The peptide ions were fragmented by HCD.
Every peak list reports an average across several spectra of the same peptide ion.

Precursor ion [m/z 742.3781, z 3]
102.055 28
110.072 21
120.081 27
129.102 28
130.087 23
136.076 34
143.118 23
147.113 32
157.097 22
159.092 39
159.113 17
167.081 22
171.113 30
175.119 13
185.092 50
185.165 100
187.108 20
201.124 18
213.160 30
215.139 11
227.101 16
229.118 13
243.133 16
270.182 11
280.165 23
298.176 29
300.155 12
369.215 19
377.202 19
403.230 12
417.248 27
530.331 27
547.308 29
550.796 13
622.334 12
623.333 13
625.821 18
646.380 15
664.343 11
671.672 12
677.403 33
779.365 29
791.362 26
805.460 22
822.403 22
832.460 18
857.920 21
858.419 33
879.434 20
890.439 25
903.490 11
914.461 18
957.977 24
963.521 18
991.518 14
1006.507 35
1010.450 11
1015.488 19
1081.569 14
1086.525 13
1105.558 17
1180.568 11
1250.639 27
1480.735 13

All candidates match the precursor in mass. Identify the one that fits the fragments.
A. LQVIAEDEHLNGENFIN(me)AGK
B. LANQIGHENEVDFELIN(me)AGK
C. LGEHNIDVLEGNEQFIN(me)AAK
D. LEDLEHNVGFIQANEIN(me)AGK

C - LGEHNIDVLEGNEQFIN(me)AAK. Matches among the b and y ions: 4 for A, 2 for B, 12 for C and 3 for D.

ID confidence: firm, 99%
Identified fragments:
y1+	147.113
y4+	417.248
y5+	530.331
y6+	677.403
y7+	805.460
y7++	403.230
y10+	1105.558
b2+	171.113
b3+	300.155
b6+	664.343
b7+	779.365
b9+	991.518
y1-H2O+	129.102
y1-NH3+	130.087
y2-NH3+	201.124
a2+	143.118
a9+	963.521
Imm-E	102.055
Imm-H	110.072
Imm-F	120.081